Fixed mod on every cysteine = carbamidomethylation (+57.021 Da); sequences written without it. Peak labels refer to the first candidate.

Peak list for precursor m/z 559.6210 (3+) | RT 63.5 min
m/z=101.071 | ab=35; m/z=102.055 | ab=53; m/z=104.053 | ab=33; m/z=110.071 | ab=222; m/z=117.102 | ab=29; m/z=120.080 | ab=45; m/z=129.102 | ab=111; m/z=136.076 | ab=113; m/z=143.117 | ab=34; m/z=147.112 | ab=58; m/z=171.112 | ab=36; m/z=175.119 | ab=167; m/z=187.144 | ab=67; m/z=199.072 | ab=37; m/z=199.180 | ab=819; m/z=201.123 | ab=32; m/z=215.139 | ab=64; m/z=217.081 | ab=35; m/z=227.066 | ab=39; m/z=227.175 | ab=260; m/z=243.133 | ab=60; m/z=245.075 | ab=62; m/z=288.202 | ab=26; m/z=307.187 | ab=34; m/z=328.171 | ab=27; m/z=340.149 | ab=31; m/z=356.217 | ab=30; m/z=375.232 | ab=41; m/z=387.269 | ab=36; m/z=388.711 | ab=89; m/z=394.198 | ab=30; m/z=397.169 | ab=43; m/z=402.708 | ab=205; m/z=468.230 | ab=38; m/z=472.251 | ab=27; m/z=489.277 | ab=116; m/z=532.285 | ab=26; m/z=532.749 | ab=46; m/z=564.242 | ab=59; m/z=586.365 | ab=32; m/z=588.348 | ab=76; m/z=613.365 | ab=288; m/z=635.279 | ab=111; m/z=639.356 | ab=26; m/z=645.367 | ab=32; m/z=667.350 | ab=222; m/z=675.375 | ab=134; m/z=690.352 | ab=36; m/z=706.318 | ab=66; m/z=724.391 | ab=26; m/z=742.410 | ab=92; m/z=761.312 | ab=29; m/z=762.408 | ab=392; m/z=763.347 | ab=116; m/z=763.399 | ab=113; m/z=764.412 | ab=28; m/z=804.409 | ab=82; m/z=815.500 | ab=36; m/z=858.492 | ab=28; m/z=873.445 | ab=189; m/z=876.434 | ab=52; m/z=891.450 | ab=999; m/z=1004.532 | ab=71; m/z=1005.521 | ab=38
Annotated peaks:
ion	m/z
y1 +R	175.119
y2 +L	288.202
y3 +V	387.269
y5 +PE	613.365
y5^2	307.187
y6 +E	742.410
y7 +M	873.445
b3 +NGR	328.171
b6 +PIE	667.350
b7 +H	804.409
b7^2	402.708
b8^2 +M	468.230
b9^2 +E	532.749
y6-18	724.391
b7-17^2	394.198
a6	639.356
E immonium	102.055
M immonium	104.053
H immonium	110.071
Peptide: NGRPIEHMEPEVLR (confidence 99%)
Theoretical neutral mass: 1675.8464 Da; Precursor error: -3.1 ppm; Share of listed intensity explained: 28%; Measured neutral mass: 1675.841 Da; Peptide ends: one end was not made by the enzyme

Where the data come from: The analysed material came from Dreissena rostriformis bugensis. Conditions of this sample: material: digestive gland. Protease: trypsin. The mass spectrometer was Q Exactive HF-X.